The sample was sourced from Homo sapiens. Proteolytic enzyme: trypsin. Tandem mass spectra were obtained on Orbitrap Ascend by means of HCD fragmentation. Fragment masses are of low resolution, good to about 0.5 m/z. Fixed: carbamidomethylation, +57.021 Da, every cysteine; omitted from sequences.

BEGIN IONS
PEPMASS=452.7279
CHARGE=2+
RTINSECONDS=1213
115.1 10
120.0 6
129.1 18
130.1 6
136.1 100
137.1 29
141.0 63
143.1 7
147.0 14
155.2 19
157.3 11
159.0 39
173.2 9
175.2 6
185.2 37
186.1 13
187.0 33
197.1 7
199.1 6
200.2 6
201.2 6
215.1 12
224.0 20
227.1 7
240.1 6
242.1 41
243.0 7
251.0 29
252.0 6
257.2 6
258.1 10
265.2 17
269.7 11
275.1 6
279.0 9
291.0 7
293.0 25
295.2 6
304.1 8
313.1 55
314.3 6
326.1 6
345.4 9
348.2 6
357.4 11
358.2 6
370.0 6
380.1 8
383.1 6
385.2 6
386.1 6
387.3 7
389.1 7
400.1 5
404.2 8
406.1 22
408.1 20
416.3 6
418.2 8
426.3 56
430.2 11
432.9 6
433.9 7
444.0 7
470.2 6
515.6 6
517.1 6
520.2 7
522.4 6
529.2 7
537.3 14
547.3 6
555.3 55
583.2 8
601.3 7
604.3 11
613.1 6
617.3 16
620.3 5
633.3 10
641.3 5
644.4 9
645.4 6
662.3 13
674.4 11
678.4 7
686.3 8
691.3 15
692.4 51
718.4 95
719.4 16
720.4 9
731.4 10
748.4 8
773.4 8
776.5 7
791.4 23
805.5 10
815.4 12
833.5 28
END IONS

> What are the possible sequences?
ADYEIASK[+8.0142]
Est. probability: 0.99

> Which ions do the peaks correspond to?
136.1 [immonium Y] | 718.4 [y6] | 426.3 [y4] | 555.3 [y5] | 313.1 [y3] | 242.1 [y2] | 159.0 [a2] | 187.0 [b2] | 833.5 [y7] | 155.2 [y1] | 719.4 [y6 iso1] | 537.3 [y5-H2O] | 815.4 [y7-H2O] | 295.2 [y3-H2O]

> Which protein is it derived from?
Putative RNA-binding protein Luc7-like 1 (LUC7L, Q9NQ29), residues 69 to 76; the same sequence is also encoded elsewhere (other genes: 1).

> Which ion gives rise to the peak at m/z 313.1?
The ion observed at m/z 313.1 is y3. It represents the last 3 residues (ASK), charge 1+.